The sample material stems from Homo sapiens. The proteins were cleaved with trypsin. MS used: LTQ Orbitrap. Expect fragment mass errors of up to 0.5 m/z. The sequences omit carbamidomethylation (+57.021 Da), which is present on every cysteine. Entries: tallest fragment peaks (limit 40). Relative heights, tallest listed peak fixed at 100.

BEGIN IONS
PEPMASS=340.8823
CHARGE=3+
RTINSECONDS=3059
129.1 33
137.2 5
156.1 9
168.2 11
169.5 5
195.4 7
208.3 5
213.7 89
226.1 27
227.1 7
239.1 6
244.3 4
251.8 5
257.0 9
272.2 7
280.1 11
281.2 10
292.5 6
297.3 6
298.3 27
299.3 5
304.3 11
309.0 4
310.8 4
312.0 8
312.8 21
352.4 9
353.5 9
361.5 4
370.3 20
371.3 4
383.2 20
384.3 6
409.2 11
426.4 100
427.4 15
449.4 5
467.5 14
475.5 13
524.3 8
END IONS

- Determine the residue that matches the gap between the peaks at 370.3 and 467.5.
  Peak-to-peak difference 97.2; matches proline (P), residue mass 97.1.

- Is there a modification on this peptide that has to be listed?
  No, nothing to report.

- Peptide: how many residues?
  A total of 10 residues.

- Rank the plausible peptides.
  AGKIPKPGPR (99%)

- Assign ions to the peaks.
  426.4 [y4], 213.7 [y4 2+], 129.1 [b2], 298.3 [b6 2+ or y8 3+], 383.2 [y7 2+], 370.3 [b4], 427.4 [y4 iso1], 467.5 [b5], 475.5 [y9 2+], 409.2 [y4-NH3], 257.0 [b3], 272.2 [y2], 371.3 [b4 iso1]

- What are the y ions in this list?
  y2, y4, y7 and y9.

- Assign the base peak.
  For m/z 426.4, the assignment is y4: the last 4 residues (PGPR), charge 1+.